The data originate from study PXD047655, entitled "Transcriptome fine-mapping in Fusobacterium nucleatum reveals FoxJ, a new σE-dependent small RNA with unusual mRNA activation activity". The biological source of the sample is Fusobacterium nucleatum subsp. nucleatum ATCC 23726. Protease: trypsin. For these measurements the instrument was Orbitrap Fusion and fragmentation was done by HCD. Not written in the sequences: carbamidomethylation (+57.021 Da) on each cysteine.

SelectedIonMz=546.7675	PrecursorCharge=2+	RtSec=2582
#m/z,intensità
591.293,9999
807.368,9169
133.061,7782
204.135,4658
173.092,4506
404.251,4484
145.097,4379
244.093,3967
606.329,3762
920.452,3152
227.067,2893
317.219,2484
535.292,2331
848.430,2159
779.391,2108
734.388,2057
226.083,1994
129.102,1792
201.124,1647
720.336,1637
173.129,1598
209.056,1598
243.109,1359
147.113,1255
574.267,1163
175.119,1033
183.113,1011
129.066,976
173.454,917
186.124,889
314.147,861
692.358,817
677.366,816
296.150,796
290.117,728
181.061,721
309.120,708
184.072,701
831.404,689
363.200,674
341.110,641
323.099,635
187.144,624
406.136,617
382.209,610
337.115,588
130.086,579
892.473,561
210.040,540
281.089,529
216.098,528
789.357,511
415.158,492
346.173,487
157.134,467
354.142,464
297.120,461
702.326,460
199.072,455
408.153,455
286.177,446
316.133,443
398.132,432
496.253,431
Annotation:
  175.119 y1 +R
  363.200 y3 +ST
  591.293 y5 +PM
  296.150 y5^2+
  720.336 y6 +E
  807.368 y7 +S
  920.452 y8 +I
  496.253 y9^2+ +A
  173.092 b2 +TA
  286.177 b3 +I
  346.173 y3-NH3
  574.267 y5-NH3
  702.326 y6-H2O
  789.357 y7-H2O
  145.097 a2
  316.133 internal PMS
Candidate: TAISEPMSTR - highly likely
Formula: C44H77N13O17S
Calculated monoisotopic mass: 1091.5281 Da
Protein's organism: Fusobacterium nucleatum
Observed mass: 1091.520 Da
Order not fixed by the main ion series: P6-M7, S8-T9
Probable second peptide in the scan: DQNGAAMSLGK, 2+, precursor 546.26. Ions: y1 147.113, y2 204.135, b2 244.093, y3 317.219, y4 404.251, b4 415.158, y5 535.292, y6 606.329, y7 677.366, y8 734.388, y9 848.430